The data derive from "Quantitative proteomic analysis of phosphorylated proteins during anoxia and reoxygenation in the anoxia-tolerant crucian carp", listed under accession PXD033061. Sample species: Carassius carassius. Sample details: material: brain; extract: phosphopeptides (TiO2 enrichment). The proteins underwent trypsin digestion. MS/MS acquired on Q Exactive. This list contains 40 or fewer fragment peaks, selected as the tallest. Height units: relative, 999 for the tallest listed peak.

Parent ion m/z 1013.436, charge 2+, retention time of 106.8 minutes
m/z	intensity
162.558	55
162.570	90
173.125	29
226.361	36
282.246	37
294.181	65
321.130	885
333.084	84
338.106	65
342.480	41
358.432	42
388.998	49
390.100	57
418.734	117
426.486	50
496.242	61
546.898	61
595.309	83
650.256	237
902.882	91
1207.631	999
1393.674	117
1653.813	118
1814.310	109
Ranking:
1. NDC[Carbamidomethyl]GDAGEPISDSLVSDFK	90%
Modifications: carbamidomethylation on C3
Calculated mass: 2024.8633 Da
Matched intensity: 41%
Backbone bonds with an ion: 6 of 18
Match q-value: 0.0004
Protein: m7GpppX diphosphatase (dcps, A0A6P6Q9C7)
Location: 19-37
Matched peaks:
162.558	55	?
162.570	90	?
173.125	29	?
226.361	36	?
282.246	37	?
294.181	65	y2
321.130	885	?
333.084	84	int. DC[Carbamidomethyl]G
338.106	65	?
342.480	41	?
358.432	42	?
388.998	49	?
390.100	57	b3
418.734	117	?
426.486	50	?
496.242	61	y4
546.898	61	?
595.309	83	y5
650.256	237	?
902.882	91	?
1207.631	999	y11
1393.674	117	y13
1653.813	118	?
1814.310	109	?